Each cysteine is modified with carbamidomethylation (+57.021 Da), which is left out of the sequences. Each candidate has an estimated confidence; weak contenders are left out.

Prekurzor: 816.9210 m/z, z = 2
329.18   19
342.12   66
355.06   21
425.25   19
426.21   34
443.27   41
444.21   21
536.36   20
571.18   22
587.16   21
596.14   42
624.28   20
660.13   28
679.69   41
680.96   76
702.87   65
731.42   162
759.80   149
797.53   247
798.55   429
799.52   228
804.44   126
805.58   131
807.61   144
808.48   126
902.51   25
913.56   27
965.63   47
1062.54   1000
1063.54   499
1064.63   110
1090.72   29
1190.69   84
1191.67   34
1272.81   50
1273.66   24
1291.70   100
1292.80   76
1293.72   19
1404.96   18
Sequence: NQVTKPYAPSADVSR
Conf.: very high, 99%
Mods: none
Precursor error: +0.4 ppm
Share of listed intensity explained: 58%
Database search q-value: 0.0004
Neutral mass: 1631.827 Da
Peak identities:
| m/z | ion |
|---|---|
| 342.12 | b3 |
| 425.25 | b4-H2O |
| 426.21 | b4-NH3 |
| 443.27 | b4 |
| 596.14 | y11++ |
| 731.42 | y7 |
| 759.80 | y14++ |
| 807.61 | precursor-H2O++ |
| 902.51 | b8 |
| 965.63 | y9 |
| 1062.54 | y10 |
| 1063.54 | y10 iso1 |
| 1190.69 | y11 |
| 1191.67 | y11 iso1 |
| 1272.81 | b12 |
| 1291.70 | y12 |
| 1292.80 | y12 iso1 |

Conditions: The sample is from Populus tremula x Populus alba. The sample: strain: INRA 717-1B4; material: leaf; extract: chitin bead affinity pull-down, SDS-PAGE gel slice in-gel tryptic digest. Proteins were subjected to digestion with trypsin. Data acquired on LTQ Orbitrap Velos. MS2 resolution: low (0.5 m/z tolerance).